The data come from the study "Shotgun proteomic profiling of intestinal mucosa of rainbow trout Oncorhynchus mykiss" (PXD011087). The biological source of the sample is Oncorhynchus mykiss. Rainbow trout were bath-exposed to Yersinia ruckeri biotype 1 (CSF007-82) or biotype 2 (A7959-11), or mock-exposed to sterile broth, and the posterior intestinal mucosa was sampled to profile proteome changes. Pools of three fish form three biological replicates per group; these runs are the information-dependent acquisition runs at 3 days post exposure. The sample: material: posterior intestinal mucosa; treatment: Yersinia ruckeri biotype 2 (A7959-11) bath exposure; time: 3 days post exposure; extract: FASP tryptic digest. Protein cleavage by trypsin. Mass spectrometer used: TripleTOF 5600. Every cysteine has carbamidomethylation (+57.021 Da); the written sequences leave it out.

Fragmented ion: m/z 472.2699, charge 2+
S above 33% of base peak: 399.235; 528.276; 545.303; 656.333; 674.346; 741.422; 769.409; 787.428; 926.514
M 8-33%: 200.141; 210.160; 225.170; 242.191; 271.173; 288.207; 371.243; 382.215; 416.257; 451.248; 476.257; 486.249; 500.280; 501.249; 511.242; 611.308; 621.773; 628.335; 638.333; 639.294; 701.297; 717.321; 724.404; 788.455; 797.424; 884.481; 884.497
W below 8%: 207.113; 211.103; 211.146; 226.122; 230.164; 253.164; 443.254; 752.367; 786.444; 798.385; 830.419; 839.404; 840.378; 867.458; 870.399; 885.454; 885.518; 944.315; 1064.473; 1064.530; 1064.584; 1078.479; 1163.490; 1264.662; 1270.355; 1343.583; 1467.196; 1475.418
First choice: RLEEQLR [very strong]
Chemical formula: C39H70N14O13; Calculated mass: 942.5247 Da; Error: +0.6 ppm; Matched intensity: 56%; Bond coverage: 6 of 6; Precursor neutral mass: 942.525 Da; Stretches of unproven order: none
Matched peaks: y6 at 787.43; b5 at 656.33; y4 at 545.30; a6 at 741.42; b4 at 528.28; y5 at 674.35; b3 at 399.24; b6 at 769.41; a4 at 500.28; y3 at 416.26; a5 at 628.34; b4-NH3 at 511.24; y2-NH3 at 271.17; y2 at 288.21; b5-H2O at 638.33; a3 at 371.24; b2-NH3 at 253.16